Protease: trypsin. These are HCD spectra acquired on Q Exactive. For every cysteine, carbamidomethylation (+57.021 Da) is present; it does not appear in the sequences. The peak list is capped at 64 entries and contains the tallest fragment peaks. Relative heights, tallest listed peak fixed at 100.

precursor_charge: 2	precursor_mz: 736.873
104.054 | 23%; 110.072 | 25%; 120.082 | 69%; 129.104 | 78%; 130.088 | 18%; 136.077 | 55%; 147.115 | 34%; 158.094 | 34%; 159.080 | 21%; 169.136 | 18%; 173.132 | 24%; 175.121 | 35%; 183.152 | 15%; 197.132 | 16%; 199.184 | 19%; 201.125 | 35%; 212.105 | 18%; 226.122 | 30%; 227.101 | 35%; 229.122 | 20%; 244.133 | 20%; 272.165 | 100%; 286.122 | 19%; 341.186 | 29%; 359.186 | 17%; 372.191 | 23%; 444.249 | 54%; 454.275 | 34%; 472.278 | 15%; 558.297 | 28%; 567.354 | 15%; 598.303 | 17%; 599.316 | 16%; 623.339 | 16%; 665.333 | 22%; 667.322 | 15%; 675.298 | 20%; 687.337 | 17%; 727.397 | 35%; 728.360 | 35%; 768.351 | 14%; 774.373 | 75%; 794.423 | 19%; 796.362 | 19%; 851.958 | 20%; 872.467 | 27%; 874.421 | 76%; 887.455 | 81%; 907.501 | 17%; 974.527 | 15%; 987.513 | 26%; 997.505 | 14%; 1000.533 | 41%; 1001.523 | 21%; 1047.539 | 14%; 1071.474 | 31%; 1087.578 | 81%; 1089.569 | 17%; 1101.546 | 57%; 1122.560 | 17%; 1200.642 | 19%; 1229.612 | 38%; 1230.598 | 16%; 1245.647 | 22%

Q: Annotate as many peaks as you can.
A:
* 175.12 = y1 +R
* 598.30 = y4 +FFE
* 874.42 = y6 +FE
* 987.51 = y7 +I
* 1101.55 = y8 +N
* 1229.61 = y9 +Q
* 244.13 = b2 +DK
* 372.19 = b3 +Q
* 599.32 = b5 +NI
* 158.09 = y1-NH3
* 226.12 = b2-H2O
* 227.10 = b2-NH3
* 728.36 = p-NH3++
* 120.08 = immonium F

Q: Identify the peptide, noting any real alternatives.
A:
- DKQNIFEFFER [99%]

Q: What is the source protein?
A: CCAAT/enhancer-binding protein zeta (CEBPZ, Q03701), residues 162 to 172.

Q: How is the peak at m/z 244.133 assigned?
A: It is b2 at m/z 244.133: the first 2 residues (DK), charge 1+.

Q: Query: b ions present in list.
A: b2, b3 and b5.

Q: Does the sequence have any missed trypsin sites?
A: The enzyme failed to cut after K2, giving a count of 1.